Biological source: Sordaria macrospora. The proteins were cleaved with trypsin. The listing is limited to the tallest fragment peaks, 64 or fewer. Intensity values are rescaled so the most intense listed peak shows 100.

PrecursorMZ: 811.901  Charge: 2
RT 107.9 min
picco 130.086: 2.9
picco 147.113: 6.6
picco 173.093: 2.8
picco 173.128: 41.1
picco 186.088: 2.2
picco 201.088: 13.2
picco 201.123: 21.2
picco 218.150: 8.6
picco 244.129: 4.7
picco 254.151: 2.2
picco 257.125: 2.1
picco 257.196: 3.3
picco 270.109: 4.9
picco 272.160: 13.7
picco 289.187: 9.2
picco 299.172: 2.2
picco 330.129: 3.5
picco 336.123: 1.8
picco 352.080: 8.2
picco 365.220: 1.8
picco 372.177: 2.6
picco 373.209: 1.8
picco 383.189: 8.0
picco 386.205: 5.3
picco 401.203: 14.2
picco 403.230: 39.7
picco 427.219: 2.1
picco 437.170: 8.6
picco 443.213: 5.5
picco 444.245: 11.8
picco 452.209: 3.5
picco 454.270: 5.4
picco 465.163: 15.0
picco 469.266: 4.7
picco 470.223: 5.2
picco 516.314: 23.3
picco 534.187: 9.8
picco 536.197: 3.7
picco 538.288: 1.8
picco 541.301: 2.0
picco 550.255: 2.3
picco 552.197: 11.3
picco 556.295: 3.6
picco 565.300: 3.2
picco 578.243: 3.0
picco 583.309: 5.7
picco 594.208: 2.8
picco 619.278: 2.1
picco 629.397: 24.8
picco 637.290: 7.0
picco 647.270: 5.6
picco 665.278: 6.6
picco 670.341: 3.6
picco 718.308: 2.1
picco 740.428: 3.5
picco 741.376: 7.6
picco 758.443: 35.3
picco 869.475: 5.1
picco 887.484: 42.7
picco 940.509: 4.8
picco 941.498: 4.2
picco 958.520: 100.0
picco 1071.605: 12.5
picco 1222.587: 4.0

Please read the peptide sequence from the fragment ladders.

Since the precursor at m/z 811.901 has charge 2+, its neutral mass is 1621.787 Da.

The y-ion series, read from the C-terminus, with a start of 19.018 (water plus a proton):
y1 147.113: +128.095 = K
y2 218.150: +71.037 = A
y3 289.187: +71.037 = A
y4 403.230: +114.043 = N
y5 516.314: +113.084 = L/I
y6 629.397: +113.083 = L/I
y7 758.443: +129.046 = E
y8 887.484: +129.041 = E
y9 958.520: +71.036 = A
y10 1071.605: +113.085 = L/I
y11 1222.587: +150.982 = C(+47.98)
End of the y ladder to MH+: 400.21 = a gap, left open

The b series is read from the N-terminus and starts from a proton (1.007):
b2 201.123: +200.116 = a gap that could be L/I + S, or T + V
b3 272.160: +71.037 = A
b4 401.203: +129.043 = E
b5 552.197: +150.994 = C(+47.98)
b6 665.278: +113.081 = L/I

The steps fix <200.116>AEC[Trioxidation]LAEELLNAAK, where a mass stands for residues that they leave open. I and L are not distinguished.

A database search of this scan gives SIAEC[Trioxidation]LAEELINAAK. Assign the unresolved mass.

Gap 200.116 -> SI (200.116)
Calculated mass 1621.787 Da; observed 1621.787 Da.

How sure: 0.90
Annotation:
mz,ion
130.086,y1-NH3+
147.113,y1+
173.093,int(AE-CO)
173.128,a2+
186.088,int(NA)
201.088,int(AE)
201.123,b2+
218.150,y2+
254.151,b3-H2O+
257.125,int(NAA)
272.160,b3+
289.187,y3+
299.172,int(INA)
330.129,int(AEE)
336.123,int(C[Trioxidation]LA)
352.080,int(AEC[Trioxidation])
372.177,int(EEL)
373.209,a4+
383.189,b4-H2O+
386.205,y4-NH3+
401.203,b4+
403.230,y4+
443.213,int(LAEE)
444.245,y8++
465.163,int(IAEC[Trioxidation])
516.314,y5+
534.187,b5-H2O+
552.197,b5+
629.397,y6+
637.290,a6+
647.270,b6-H2O+
665.278,b6+
718.308,b7-H2O+
740.428,y7-H2O+
758.443,y7+
869.475,y8-H2O+
887.484,y8+
940.509,y9-H2O+
941.498,y9-NH3+
958.520,y9+
1071.605,y10+
1222.587,y11+